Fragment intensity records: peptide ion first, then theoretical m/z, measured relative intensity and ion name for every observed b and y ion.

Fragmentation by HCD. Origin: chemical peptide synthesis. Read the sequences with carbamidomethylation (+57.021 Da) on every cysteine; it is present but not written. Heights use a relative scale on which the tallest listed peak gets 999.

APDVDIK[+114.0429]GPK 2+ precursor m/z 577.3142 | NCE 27
• 169.097 → 80 = b2;
• 244.166 → 20 = y2;
• 284.124 → 130 = b3;
• 301.187 → 110 = y3;
• 383.193 → 60 = b4;
• 493.269 → 40 = y8++;
• 498.219 → 50 = b5;
• 541.796 → 999 = y9++;
• 543.325 → 90 = y4;
• 611.304 → 20 = b6;
• 656.409 → 90 = y5;
• 771.436 → 310 = y6;
• 853.441 → 40 = b7;
• 870.504 → 160 = y7;
• 910.463 → 10 = b8;
• 985.531 → 360 = y8;
• 1082.584 → 40 = y9

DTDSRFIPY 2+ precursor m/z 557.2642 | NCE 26
• 182.081 → 90 = y1;
• 217.082 → 30 = b2;
• 279.134 → 999 = y2;
• 418.201 → 20 = b7++;
• 466.727 → 40 = b8++;
• 722.310 → 80 = b6;
• 782.420 → 20 = y6;
• 835.394 → 979 = b7;
• 897.446 → 70 = y7